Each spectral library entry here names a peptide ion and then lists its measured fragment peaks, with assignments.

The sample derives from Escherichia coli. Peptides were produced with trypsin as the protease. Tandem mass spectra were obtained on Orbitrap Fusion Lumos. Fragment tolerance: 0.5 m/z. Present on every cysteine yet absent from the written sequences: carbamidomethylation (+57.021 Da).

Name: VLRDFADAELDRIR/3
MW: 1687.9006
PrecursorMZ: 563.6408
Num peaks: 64
143.04 19
147.13 18
157.05 20 y1-H2O
159.10 20
173.13 23
175.17 92 y1
183.14 22
185.11 52 a2 or b3²⁺
201.13 39
203.15 32
213.17 21 b2
222.72 61 y3²⁺
223.17 24
231.08 19
235.09 21
251.13 21
277.18 16
286.15 21
288.22 26 y2
294.09 16
302.16 18
336.76 29 y5²⁺
337.21 20
360.05 18
369.16 15 b3
385.25 23
387.23 19
402.24 17
427.22 24 y3-NH3
436.75 87 y7²⁺
437.30 35
437.87 20
444.30 20 y3
482.16 26
484.28 19 b4
491.36 19
500.20 21
542.14 23
542.46 24
545.18 16
589.18 19
603.25 35 y10²⁺
614.25 27 b5-NH3 or b11-H2O²⁺
630.47 16
631.26 23 b5
655.33 50 y5-NH3
656.29 21 y5-NH3 isotope
661.21 16 y11²⁺
679.24 16
701.30 25 b12²⁺
702.32 21
730.89 22
745.38 19
768.30 22
784.30 16
798.43 15
817.41 100 b7
818.28 33 b7 isotope
818.63 20
848.26 16
855.49 19 y7-NH3
888.37 16 b8
1017.47 16 b9
1669.53 29
Posterior probability: 99%

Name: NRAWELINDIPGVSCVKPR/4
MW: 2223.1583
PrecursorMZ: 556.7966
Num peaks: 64
159.09 21 immonium W
171.12 23
175.12 96 y1
185.14 58
187.02 38
201.11 33 y3²⁺
213.09 72
215.20 40
226.15 21
227.26 16
228.11 23
230.08 32
232.13 22
245.08 19
254.12 29 b2-NH3 or y2-H2O
257.07 17
272.11 31 y2
282.12 17
285.15 20
288.19 22
295.07 16
308.10 18
312.10 15
326.17 31
328.24 92
329.26 20
343.14 17
345.11 22
347.17 19
355.17 16
372.12 30
373.33 17
383.19 16 y3-NH3
384.19 15
410.18 21 y11³⁺
416.17 15
427.05 28
443.09 22
472.04 24
485.21 16
500.25 100 y9²⁺
500.76 21
501.20 18
512.05 17
512.65 15
529.26 22
538.31 23
539.20 40
540.33 56
657.30 99 b5
658.13 18 b5 isotope
659.41 20 y5
692.26 17
742.40 46 a6
746.28 33 y6
747.24 16 y6 isotope
770.44 52 b6
799.44 25
810.70 17
902.48 40 y8
999.35 47 y9
1000.57 17
1582.34 23
1805.73 25
Posterior probability: 99%

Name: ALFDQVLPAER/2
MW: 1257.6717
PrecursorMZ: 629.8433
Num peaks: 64
115.09 19
120.10 90 immonium F
129.13 80
136.05 24
143.08 29
147.07 26
157.10 100 a2 or y1-H2O
158.07 43
159.09 24
169.10 29
173.07 18
175.11 92 y1
183.19 24
185.08 43 b2
198.08 20
199.11 18
200.12 24
201.07 30
213.10 47
215.08 26
218.22 29
224.07 18
226.11 21
228.12 20
231.08 32
241.11 21
242.14 31
243.17 34
244.15 32
251.09 22
254.22 21
263.10 19
268.09 20
272.11 25
276.12 25
284.13 26
287.08 31
298.06 37
314.19 54 b3-H2O
315.16 18
342.17 35
343.12 25
345.07 27
353.08 18
359.18 67
371.17 18
373.17 38
375.20 18 y3
385.14 27
385.95 18
428.26 22
453.14 20
455.13 45
456.17 26
472.25 70 y4
473.18 23 y4 isotope
488.18 18
585.31 39 y5
586.26 87
612.24 63
613.25 40
684.30 32 y6
812.42 28 y7
927.43 34 y8
Posterior probability: 99%